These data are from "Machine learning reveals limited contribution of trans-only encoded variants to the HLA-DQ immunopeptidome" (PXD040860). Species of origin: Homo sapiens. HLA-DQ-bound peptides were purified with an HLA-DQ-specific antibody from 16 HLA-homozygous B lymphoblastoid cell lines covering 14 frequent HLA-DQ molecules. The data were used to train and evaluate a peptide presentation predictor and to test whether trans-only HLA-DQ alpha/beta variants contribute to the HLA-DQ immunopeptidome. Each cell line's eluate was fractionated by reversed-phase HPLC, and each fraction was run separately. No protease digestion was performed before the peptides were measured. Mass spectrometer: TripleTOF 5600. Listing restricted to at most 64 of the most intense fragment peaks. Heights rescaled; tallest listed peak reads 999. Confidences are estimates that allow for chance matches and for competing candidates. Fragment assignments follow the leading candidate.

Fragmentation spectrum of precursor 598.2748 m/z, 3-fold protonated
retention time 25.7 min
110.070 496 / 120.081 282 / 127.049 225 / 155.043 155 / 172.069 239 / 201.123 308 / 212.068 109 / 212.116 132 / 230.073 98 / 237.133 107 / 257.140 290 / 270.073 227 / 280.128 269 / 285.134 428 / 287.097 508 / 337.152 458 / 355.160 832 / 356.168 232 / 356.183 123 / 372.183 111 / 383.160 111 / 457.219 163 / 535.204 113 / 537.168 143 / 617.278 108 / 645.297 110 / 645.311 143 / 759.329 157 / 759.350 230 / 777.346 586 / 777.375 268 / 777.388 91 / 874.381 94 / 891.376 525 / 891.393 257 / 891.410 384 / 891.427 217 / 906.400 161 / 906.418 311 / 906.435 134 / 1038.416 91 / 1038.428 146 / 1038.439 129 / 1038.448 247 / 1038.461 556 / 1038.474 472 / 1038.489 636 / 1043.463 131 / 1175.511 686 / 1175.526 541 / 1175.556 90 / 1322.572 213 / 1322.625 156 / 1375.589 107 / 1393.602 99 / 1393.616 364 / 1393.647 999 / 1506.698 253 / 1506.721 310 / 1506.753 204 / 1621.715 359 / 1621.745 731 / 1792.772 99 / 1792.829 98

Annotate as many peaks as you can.
110.070: imm H
120.081: imm F
155.043: b2-NH3
172.069: b2
230.073: y3-H2O
270.073: b3-NH3
287.097: b3
356.168: internal AFH
383.160: b4-NH3
645.297: internal PRFED
759.350: y7-H2O
777.346: y7
874.381: y8-NH3
891.393: y8
1038.461: y9
1175.526: y10
1322.572: y11
1375.589: y12-H2O
1393.616: y12
1506.721: y13
1621.745: y14

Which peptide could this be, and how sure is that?
GNDIAFHFNPRFEDGG (secure)

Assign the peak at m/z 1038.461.
The peak at m/z 1038.461 is the ion y9, which here means the last 9 residues (FNPRFEDGG), charge 1+.

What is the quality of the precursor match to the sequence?
The m/z should be 598.2728 in theory, so the error is +3.4 ppm.